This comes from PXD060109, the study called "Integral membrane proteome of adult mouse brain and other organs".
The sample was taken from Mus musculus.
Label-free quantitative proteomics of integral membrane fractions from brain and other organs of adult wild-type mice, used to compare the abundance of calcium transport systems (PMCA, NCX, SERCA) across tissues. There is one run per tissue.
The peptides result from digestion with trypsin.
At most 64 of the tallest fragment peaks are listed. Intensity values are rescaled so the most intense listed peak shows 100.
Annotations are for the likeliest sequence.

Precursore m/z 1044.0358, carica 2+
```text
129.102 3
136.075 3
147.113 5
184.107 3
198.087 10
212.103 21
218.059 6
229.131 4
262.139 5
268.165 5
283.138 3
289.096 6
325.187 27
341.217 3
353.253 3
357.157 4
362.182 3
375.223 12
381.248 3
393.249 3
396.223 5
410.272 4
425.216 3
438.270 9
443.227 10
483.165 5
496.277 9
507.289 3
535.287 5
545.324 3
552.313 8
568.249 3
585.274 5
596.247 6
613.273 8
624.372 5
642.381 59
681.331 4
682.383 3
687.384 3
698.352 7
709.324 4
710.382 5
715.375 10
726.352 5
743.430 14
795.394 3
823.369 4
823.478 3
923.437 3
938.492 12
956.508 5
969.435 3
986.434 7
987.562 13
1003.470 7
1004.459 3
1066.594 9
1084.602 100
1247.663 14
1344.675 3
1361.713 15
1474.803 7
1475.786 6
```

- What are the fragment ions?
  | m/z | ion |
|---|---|
| 1084.60 | y10 |
| 642.38 | y6 |
| 325.19 | internal-PNL |
| 212.10 | internal-PN |
| 1361.71 | y12 |
| 1247.66 | y11 |
| 743.43 | y7 |
| 987.56 | y9 |
| 375.22 | y3 |
| 715.38 | internal-PNLLNY |
| 443.23 | internal-PPFT |
| 438.27 | internal-PNLL |
| 1066.59 | y10-H2O |
| 496.28 | internal-PGILD |
| 613.27 | b6 |
| 552.31 | internal-PNLLN |
| 986.43 | b9-NH3 |
| 1474.80 | y13 |
| 1003.47 | b9 |
| 289.10 | b3 |
| 596.25 | b6-NH3 |
| 218.06 | b2 |
| 268.17 | internal-PGI |
| 262.14 | y2 |
| 147.11 | y1 |
| 726.35 | b7 |
| 396.22 | internal-APNL |
| 483.17 | b5-NH3 |
| 624.37 | y6-H2O |
| 709.32 | b7-NH3 |
| 823.37 | b8-NH3 |
| 129.10 | y1-H2O |
| 283.14 | internal-APN |
| 381.25 | internal-PGIL |
| 1344.68 | y12-NH3 |
| 184.11 | internal-PN-CO |
| 136.08 | Y immonium |
| 545.32 | y5 |
| 341.22 | internal-NLL |

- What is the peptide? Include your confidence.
  GC[Carbamidomethyl]APNLLNYPPFTPGILDK
Estimated confidence: secure
Competing matches: nothing close

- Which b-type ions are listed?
  b2, b3, b6, b7 and b9.

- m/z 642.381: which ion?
  m/z 642.381 is labelled y6, which refers to the last 6 residues (PGILDK), charge 1+.

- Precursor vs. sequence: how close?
  Calculated m/z 1044.0352 implies an error of +0.6 ppm.

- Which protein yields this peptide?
  Sucrase-isomaltase, intestinal (Sis, F8VQM5), residues 509 to 527.